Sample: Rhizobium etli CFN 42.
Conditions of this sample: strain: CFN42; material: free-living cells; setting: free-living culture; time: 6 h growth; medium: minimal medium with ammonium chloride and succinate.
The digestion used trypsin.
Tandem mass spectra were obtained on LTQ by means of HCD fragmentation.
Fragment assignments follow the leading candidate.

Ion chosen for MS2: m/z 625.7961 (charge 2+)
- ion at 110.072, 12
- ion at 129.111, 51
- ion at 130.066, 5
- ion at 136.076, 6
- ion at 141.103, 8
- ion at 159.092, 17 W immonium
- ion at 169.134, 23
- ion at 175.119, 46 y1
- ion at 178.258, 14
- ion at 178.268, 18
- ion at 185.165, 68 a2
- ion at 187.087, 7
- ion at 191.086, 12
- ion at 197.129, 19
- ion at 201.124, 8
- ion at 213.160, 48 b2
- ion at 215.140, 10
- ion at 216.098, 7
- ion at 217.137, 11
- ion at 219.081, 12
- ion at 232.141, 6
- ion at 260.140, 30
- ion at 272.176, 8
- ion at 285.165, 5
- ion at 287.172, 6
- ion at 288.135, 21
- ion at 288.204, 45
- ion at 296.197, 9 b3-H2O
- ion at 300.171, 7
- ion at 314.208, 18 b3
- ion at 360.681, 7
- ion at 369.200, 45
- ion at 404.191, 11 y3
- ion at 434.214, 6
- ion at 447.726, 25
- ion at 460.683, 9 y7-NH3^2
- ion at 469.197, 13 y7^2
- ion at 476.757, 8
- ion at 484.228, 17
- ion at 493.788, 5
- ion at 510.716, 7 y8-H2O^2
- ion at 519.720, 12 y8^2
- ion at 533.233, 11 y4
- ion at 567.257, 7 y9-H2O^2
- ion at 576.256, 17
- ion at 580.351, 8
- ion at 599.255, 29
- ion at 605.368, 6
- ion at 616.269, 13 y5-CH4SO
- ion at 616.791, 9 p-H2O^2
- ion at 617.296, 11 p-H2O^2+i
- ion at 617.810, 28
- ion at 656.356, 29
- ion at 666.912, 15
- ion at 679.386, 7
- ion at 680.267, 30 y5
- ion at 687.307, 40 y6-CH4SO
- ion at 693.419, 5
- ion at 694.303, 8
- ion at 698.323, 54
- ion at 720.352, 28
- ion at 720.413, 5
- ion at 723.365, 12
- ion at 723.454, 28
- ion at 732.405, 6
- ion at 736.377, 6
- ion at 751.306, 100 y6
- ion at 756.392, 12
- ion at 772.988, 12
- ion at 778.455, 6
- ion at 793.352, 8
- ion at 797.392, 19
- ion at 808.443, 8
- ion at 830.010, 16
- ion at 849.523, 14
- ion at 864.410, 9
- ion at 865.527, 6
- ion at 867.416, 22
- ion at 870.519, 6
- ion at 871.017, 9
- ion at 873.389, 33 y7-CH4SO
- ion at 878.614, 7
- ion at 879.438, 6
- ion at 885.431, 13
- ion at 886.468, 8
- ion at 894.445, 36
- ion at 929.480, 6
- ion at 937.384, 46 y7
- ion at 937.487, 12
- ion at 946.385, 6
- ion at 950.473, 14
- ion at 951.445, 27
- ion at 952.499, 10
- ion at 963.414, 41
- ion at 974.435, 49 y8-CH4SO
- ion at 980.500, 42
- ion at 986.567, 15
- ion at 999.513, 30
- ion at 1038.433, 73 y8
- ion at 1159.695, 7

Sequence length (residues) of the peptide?
10 residues.

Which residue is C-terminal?
Residue: arginine (R).

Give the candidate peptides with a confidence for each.
VLTWAM[+15.9949]ENDR
Confidence: 99%

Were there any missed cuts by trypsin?
Missed cleavages: none.

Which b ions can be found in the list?
b2 and b3.